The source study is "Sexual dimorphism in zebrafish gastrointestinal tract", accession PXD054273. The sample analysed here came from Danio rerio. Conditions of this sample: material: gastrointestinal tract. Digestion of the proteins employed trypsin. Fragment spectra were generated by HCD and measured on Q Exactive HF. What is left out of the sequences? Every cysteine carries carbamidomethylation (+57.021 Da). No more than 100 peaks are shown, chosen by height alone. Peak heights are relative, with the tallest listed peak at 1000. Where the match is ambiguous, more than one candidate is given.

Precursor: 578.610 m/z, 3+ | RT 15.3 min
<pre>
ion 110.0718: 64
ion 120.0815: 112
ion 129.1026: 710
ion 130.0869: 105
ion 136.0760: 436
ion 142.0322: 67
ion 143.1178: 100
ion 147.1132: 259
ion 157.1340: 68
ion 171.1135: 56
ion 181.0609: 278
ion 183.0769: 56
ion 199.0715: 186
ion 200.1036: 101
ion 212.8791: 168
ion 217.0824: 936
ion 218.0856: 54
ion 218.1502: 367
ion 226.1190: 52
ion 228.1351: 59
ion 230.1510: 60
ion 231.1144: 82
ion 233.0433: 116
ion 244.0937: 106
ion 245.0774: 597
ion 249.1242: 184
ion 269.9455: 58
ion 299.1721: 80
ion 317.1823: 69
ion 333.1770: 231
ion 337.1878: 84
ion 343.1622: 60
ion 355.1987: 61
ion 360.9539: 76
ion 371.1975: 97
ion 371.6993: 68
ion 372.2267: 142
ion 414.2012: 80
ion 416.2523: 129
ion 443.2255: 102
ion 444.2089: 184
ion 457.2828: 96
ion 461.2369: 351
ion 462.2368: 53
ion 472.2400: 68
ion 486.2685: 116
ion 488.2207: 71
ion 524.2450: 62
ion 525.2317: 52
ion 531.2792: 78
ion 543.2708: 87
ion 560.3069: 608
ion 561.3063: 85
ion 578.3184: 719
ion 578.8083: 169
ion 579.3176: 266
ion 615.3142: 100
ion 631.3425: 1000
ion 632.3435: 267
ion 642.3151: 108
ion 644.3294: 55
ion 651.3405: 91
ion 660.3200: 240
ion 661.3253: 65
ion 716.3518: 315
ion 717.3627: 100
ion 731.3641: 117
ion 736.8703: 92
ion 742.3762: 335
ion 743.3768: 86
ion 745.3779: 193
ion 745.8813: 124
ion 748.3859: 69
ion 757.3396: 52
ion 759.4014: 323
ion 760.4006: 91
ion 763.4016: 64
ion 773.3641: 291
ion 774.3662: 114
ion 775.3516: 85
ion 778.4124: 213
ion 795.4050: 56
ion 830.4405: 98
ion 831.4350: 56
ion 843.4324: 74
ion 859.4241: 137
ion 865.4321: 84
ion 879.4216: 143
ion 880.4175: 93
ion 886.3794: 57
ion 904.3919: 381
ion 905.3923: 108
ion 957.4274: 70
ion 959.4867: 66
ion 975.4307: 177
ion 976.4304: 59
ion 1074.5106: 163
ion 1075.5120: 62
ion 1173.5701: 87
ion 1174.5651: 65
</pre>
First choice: DESTKVDEAQAVQDAK (99%)
Formula: C70H116N20O31; Monoisotopic mass: 1732.8115 Da; Share of listed intensity explained: 63%; Bond coverage: 13 of 15; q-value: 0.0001; Organism: Danio rerio; Neutral mass: 1732.808 Da; Stretches of unproven order: D1-E2, S3-T4
Marked peaks: 147.1132 (y1) | 218.1502 (y2) | 333.1770 (y3) | 461.2369 (y4) | 560.3069 (y5) | 631.3425 (y6) | 759.4014 (y7) | 830.4405 (y8) | 959.4867 (y9) | 1074.5106 (y10) | 1173.5701 (y11) | 651.3405 (y12^2) | 745.3779 (y14^2) | 245.0774 (b2) | 660.3200 (b6) | 775.3516 (b7) | 904.3919 (b8) | 975.4307 (b9) | 488.2207 (b9^2) | 129.1026 (y1-H2O) | 130.0869 (y1-NH3) | 443.2255 (y4-H2O) | 444.2089 (y4-NH3) | 742.3762 (y7-NH3) | 371.1975 (y7-H2O^2) | 736.8703 (y14-NH3^2) | 642.3151 (b6-H2O) | 757.3396 (b7-H2O) | 886.3794 (b8-H2O) | 957.4274 (b9-H2O) | 217.0824 (a2) | 143.1178 (int AV-CO) | 171.1135 (int AV) | 200.1036 (int AQ) | 228.1351 (int VQ) | 230.1510 (int TK) | 244.0937 (int QD) | 299.1721 (int QAV) | 317.1823 (int STK) | 343.1622 (int VQD) | 414.2012 (int AVQD) | 416.2523 (int STKV) | 472.2400 (int KVDE) | 218.0856 (a2 iso1) | 371.6993 (y7-H2O^2 iso1) | 462.2368 (y4 iso1) | 561.3063 (y5 iso1) | 632.3435 (y6 iso1) | 661.3253 (b6 iso1) | 743.3768 (y7-NH3 iso1) | 745.8813 (y14^2 iso1) | 760.4006 (y7 iso1) | 905.3923 (b8 iso1) | 976.4304 (b9 iso1) | 1075.5120 (y10 iso1) | 1174.5651 (y11 iso1)
Apparently also in the isolation window: EFYTENPQK, charge 2, m/z 578.27; its peaks: 372.2267 (y3) | 486.2685 (y4) | 615.3142 (y5) | 879.4216 (y7)